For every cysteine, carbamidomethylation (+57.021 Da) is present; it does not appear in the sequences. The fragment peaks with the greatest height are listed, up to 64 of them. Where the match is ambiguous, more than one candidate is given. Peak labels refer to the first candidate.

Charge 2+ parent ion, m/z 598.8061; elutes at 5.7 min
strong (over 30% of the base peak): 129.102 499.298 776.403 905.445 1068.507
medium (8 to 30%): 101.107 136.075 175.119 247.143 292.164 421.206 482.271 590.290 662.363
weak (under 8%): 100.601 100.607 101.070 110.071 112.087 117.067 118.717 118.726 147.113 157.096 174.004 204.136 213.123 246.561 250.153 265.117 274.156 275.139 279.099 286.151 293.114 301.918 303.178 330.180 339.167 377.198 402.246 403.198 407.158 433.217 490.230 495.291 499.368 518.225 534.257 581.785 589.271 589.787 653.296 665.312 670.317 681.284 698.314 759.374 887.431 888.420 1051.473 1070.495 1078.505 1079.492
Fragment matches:
175.119 y1 +R
303.178 y2 +Q
402.246 y3 +V
499.298 y4 +P
250.153 y4++
662.363 y5 +Y
776.403 y6 +N
905.445 y7 +E
1068.507 y8 +Y
292.164 b2 +KY
421.206 b3 +E
698.314 b5 +NY
286.151 y2-NH3
482.271 y4-NH3
759.374 y6-NH3
887.431 y7-H2O
888.420 y7-NH3
1051.473 y8-NH3
274.156 b2-H2O
275.139 b2-NH3
403.198 b3-H2O
518.225 b4-NH3
681.284 b5-NH3
101.107 a1
670.317 a5
590.290 prec-NH3++
265.117 YE-CO internal
293.114 YE internal
407.158 YEN internal
101.070 Imm-Q
112.087 Imm-R-NH3
136.075 Imm-Y
Peptide matches:
1) KYENYPVQR	99%
Elemental formula: C54H81N15O16 | Precursor error: -0.8 ppm | Intensity explained: 70% | Backbone bonds with an ion: 8 of 8 | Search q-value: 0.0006 | Protein's organism: Dictyostelium discoideum | Residues whose order the peaks leave open: none

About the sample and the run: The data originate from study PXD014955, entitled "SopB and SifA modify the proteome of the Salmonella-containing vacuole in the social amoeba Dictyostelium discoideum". Organisms in this study: Dictyostelium discoideum and Salmonella enterica subsp. enterica serovar Typhimurium str. 14028S. Digest: trypsin. The mass spectrometer used was Q Exactive, with HCD as the fragmentation method.